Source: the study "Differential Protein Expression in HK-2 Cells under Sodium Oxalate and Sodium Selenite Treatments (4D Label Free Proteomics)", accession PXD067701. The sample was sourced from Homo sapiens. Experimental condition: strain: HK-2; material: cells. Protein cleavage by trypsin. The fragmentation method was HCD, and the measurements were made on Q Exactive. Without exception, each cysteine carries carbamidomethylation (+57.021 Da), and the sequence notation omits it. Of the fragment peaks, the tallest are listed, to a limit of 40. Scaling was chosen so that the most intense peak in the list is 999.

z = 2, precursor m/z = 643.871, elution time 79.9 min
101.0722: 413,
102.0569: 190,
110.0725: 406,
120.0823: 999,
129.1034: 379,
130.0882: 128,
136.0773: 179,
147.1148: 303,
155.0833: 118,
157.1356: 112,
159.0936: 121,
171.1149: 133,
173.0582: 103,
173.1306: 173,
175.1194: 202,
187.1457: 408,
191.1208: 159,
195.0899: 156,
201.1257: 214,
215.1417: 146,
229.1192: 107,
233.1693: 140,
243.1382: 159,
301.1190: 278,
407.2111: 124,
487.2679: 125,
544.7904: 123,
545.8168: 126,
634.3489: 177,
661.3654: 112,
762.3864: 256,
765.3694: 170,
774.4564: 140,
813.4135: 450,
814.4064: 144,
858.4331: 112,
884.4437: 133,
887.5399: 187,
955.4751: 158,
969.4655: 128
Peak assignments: 101.07 is immonium Q, 129.10 is y1-H2O, 147.11 is y1, 301.12 is b3, 887.54 is y7, 774.46 is y6, 130.09 is y1-NH3, 159.09 is immonium W, 661.37 is y5, 173.06 is b2
Proposed peptides: {"DGQVLLTQVWK": "99%"}
Elemental formula: C59H95N15O17
Cleavages seen: 6 of 10
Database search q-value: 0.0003
Source protein: FERM, ARHGEF and pleckstrin domain-containing protein 2 (FARP2, O94887)
Specificity: one end was not made by the enzyme
Order taken from the database: D1-G2, T7-W10